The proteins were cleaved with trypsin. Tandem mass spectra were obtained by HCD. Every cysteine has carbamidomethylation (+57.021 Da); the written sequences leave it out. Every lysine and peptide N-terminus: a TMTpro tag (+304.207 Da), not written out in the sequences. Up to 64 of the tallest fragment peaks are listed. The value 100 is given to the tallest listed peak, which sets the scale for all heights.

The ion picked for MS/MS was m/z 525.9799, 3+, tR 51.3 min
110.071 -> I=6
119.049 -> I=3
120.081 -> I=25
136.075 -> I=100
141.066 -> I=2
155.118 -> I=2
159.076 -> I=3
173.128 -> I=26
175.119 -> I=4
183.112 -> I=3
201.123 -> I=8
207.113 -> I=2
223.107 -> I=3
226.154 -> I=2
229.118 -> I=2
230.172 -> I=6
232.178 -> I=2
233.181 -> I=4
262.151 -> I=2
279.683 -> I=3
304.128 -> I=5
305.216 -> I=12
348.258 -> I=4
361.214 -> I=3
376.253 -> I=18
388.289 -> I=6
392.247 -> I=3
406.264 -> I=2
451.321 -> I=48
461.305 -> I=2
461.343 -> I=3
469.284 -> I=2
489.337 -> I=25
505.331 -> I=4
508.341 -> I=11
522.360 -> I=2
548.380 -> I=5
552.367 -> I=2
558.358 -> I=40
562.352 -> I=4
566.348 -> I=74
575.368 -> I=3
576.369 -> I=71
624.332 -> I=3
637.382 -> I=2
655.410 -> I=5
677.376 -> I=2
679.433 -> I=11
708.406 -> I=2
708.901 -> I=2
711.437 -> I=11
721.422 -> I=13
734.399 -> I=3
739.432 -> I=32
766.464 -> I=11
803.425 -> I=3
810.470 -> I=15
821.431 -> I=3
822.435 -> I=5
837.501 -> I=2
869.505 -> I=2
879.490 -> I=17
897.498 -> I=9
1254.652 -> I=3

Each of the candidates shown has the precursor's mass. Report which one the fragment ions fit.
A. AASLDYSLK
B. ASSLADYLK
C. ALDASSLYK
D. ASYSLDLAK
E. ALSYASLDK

E = ALSYASLDK.

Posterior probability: 99%
Labelled peaks: [(136.08, "imm(Y)"), (566.35, "y(2)"), (576.37, "b(3)"), (451.32, "y(1)"), (558.36, "b(3)-H2O"), (739.43, "b(4)"), (173.13, "int(LS-CO)"), (489.34, "b(2)"), (376.25, "b(1)"), (879.49, "b(6)-H2O"), (810.47, "b(5)"), (721.42, "b(4)-H2O"), (305.22, "cleaved tag"), (766.46, "y(4)"), (679.43, "y(3)"), (711.44, "a(4)"), (897.50, "b(6)"), (201.12, "int(LS)"), (348.26, "a(1)"), (183.11, "int(LS-H2O)"), (159.08, "int(AS)"), (461.34, "a(2)"), (229.12, "int(LD)"), (141.07, "int(AS-H2O)"), (837.50, "y(5)"), (869.51, "a(6)")]